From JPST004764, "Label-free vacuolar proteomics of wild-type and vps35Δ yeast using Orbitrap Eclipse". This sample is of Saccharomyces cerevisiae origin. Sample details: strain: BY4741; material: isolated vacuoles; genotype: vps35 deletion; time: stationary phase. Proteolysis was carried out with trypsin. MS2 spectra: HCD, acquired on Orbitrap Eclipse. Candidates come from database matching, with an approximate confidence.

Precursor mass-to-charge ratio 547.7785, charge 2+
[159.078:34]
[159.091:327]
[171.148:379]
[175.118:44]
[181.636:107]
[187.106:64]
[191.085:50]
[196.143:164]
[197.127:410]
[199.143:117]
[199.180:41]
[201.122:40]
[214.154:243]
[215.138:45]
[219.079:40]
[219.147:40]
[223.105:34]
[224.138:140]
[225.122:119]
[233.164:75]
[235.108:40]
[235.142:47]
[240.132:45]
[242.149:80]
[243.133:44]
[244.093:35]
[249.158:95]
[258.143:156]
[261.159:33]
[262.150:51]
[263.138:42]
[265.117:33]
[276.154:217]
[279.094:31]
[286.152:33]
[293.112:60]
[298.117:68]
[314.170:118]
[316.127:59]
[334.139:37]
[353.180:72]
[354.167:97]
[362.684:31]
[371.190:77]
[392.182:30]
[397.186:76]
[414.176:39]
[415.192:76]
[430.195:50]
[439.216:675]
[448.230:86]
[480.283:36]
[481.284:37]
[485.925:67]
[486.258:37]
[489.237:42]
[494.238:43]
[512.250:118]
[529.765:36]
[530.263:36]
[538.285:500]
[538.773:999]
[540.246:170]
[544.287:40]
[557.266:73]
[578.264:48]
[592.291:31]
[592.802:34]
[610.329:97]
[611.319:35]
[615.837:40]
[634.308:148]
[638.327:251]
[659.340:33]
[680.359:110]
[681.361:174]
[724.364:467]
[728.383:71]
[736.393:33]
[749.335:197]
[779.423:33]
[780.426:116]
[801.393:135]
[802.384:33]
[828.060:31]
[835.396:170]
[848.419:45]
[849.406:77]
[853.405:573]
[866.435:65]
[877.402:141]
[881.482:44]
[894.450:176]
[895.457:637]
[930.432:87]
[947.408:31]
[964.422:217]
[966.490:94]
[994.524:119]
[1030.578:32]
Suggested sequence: QLEWVYEK (confidence 0.99)
Formula: C52H75N11O15 | Error: -1.8 ppm | Intensity explained: 53% | Bond coverage: 6 of 7 | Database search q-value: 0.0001 | Protein's organism: Saccharomyces cerevisiae | Observed mass: 1093.542 Da | Order taken from the database: E7-K8
Interpreted peaks:
- W immonium, 159.091
- a2, 214.154
- LE-CO internal, 215.138
- b2-H2O, 224.138
- b2-NH3, 225.122
- VY-CO internal, 235.142
- b2, 242.149
- LE internal, 243.133
- y2-H2O, 258.143
- VY internal, 263.138
- YE-CO internal, 265.117
- y2, 276.154
- WV internal, 286.152
- YE internal, 293.112
- EW-H2O internal, 298.117
- EW internal, 316.127
- b3-H2O, 353.180
- b3-NH3, 354.167
- y5 2+, 362.684
- b3, 371.190
- VYE internal, 392.182
- EWV-H2O internal, 397.186
- EWV internal, 415.192
- y3, 439.216
- y4, 538.285
- p-H2O 2+, 538.773
- b4-NH3, 540.246
- b4, 557.266
- b5-H2O, 638.327
- y5, 724.364
- b6-H2O, 801.393
- y6-H2O, 835.396
- y6, 853.405
- b7-H2O, 930.432
- y7, 966.490
Apparently also in the isolation window: MSQDWWSR, charge 2, m/z 548.24; its peaks: y1 175.118, b2 219.079, y2 262.150, y3 448.230, y4 634.308, y5 749.335, y7 964.422